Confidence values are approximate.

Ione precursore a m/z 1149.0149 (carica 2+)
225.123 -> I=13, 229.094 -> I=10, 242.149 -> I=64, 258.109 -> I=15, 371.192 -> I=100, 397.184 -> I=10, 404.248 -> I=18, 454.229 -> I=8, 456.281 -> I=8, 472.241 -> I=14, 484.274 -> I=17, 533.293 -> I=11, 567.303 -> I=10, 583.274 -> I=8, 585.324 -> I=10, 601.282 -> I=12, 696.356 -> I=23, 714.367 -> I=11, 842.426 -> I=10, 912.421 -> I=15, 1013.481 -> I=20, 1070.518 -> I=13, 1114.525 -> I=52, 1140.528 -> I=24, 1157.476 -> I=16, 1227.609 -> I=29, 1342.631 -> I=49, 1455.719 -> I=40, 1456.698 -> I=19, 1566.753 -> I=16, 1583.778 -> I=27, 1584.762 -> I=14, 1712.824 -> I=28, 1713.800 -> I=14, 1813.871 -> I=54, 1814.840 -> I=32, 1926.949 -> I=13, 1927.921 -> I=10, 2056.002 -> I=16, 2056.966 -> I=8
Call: AVLTC[Carbamidomethyl]SEHDGSPPSEYSWFK (low, 60%)
Labelled peaks: 567.303 = y4, 1140.528 = y9, 1157.476 = b11
Probable second peptide in the scan: IQEITEQLDITTSEYEKEK, charge 2, m/z 1149.08; its peaks: 242.149 = b2, 371.192 = b3, 404.248 = y3, 484.274 = b4, 533.293 = y4, 585.324 = b5, 696.356 = y5, 714.367 = b6, 842.426 = b7, 1013.481 = y8, 1114.525 = y9, 1227.609 = y10, 1342.631 = y11, 1455.719 = y12, 1583.778 = y13, 1712.824 = y14, 1813.871 = y15, 1926.949 = y16, 2056.002 = y17

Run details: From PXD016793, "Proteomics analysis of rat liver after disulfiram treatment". Biological source: Rattus norvegicus. The proteins underwent trypsin digestion. Instrument: Q Exactive (fragmentation by HCD).